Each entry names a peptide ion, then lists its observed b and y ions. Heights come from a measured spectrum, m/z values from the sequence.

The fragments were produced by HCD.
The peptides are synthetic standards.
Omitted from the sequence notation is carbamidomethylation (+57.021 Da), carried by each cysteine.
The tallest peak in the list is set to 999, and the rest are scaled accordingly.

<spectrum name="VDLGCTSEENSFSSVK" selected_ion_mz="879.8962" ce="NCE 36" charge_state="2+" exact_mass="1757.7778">
<mz>147.11 215.10 246.18 328.19 333.21 385.21 420.25 545.24 567.31 654.35 733.32 768.39 862.36 897.43 1026.47 1113.51 1214.55 1374.58 1431.61 1544.69</mz>
<relInt>360 969 220 210 460 220 839 50 500 539 50 629 50 619 529 999 799 200 300 20</relInt>
<ann>"y1" "b2" "y2" "b3" "y3" "b4" "y4" "b5" "y5" "y6" "b7" "y7" "b8" "y8" "y9" "y10" "y11" "y12" "y13" "y14"</ann>
</spectrum>

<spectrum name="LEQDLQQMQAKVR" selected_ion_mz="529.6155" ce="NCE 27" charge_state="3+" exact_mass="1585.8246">
<mz>175.12 243.13 274.19 366.71 371.19 402.28 430.74 473.32 494.77 551.31 601.38 608.83 672.86 732.42 737.38 860.48 988.54 1101.62</mz>
<relInt>40 320 10 40 40 20 70 50 140 160 60 380 999 90 360 80 60 30</relInt>
<ann>"y1" "b2" "y2" "y6²⁺" "b3" "y3" "y7²⁺" "y4" "y8²⁺" "y9²⁺" "y5" "y10²⁺" "y11²⁺" "y6" "y12²⁺" "y7" "y8" "y9"</ann>
</spectrum>

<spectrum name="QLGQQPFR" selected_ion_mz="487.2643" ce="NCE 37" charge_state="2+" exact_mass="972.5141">
<mz>175.12 242.15 299.17 322.19 419.24 427.23 547.30 675.36 732.38 845.46</mz>
<relInt>320 90 160 80 799 30 190 80 999 130</relInt>
<ann>"y1" "b2" "b3" "y2" "y3" "b4" "y4" "y5" "y6" "y7"</ann>
</spectrum>

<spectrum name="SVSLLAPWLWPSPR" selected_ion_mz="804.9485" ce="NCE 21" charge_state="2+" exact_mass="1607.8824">
<mz>187.11 272.17 274.14 387.22 456.26 500.31 519.78 555.30 571.34 611.84 642.34 668.40 711.90 755.42 854.48 941.50 967.56 1038.55 1109.59 1153.64 1222.67 1422.79</mz>
<relInt>20 30 30 80 250 150 50 40 240 10 200 30 80 30 20 20 90 999 380 80 120 10</relInt>
<ann>"b2" "y2" "b3" "b4" "y4" "b5" "y8²⁺" "y9²⁺" "b6" "y10²⁺" "y5" "b7" "y12²⁺" "y6" "b8" "y7" "b9" "y8" "y9" "b10" "y10" "y12"</ann>
</spectrum>

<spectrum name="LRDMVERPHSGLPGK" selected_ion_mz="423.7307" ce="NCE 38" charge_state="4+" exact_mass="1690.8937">
<mz>147.11 151.10 193.11 204.13 270.19 301.19 378.87 385.22 396.72 407.88 414.27 426.88 450.74 471.29 499.27 516.26 539.29 558.32 567.80 611.31 615.33 639.82 654.35 696.36 744.37 900.47 997.52</mz>
<relInt>360 100 50 569 90 999 90 539 20 50 30 140 250 40 290 300 20 50 360 70 90 639 10 110 120 30 20</relInt>
<ann>"y1" "y3²⁺" "b3²⁺" "y2" "b2" "y3" "b9³⁺" "b3" "y8²⁺" "b10³⁺" "y4" "b11³⁺" "b7²⁺" "y5" "b8²⁺" "b4" "y10²⁺" "y6" "b9²⁺" "b10²⁺" "b5" "b11²⁺" "y12²⁺" "b12²⁺" "b6" "b7" "b8"</ann>
</spectrum>

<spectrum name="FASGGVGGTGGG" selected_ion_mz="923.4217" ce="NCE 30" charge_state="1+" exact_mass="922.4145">
<mz>133.06 190.08 219.11 291.13 306.14 348.15 363.17 405.17 420.19 504.24 519.26 561.26 576.28 618.28 633.30 705.32 734.35 776.35 791.37 848.39</mz>
<relInt>20 240 170 310 160 290 90 999 569 519 500 330 210 380 150 390 200 70 90 50</relInt>
<ann>"y2" "y3" "b2" "y4" "b3" "y5" "b4" "y6" "b5" "y7" "b6" "y8" "b7" "y9" "b8" "y10" "b9" "y11" "b10" "b11"</ann>
</spectrum>

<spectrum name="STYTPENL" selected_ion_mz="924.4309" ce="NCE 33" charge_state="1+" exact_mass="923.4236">
<mz>132.10 189.09 246.14 352.15 375.19 453.20 472.24 573.29 679.29</mz>
<relInt>20 50 260 60 50 120 999 110 10</relInt>
<ann>"y1" "b2" "y2" "b3" "y3" "b4" "y4" "y5" "b6"</ann>
</spectrum>

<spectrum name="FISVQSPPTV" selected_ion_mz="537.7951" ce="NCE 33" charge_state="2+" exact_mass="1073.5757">
<mz>118.09 219.13 261.16 316.19 348.19 413.24 500.27 662.35 759.40</mz>
<relInt>260 230 649 320 130 999 110 130 60</relInt>
<ann>"y1" "y2" "b2" "y3" "b3" "y4" "y5" "b6" "b7"</ann>
</spectrum>